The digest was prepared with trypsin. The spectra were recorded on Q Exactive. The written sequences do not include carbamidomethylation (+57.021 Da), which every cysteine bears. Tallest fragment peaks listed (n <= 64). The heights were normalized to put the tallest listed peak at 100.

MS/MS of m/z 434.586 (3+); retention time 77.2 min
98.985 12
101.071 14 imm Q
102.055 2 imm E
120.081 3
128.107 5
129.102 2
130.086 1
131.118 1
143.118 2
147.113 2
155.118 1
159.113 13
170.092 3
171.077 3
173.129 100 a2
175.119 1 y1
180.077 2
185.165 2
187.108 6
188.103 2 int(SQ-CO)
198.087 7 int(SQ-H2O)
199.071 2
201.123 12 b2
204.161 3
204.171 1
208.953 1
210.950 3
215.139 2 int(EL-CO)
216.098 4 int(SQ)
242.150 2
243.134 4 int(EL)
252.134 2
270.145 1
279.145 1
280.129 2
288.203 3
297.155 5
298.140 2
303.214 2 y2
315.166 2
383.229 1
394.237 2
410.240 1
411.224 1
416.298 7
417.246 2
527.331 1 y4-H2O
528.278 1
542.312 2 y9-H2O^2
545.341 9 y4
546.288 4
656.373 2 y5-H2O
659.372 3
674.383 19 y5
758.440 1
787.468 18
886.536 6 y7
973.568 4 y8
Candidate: LSQSLVELEKR (favoured); or LSQSVLELEKR (outside chance); or SQVTDLLKELR (outside chance)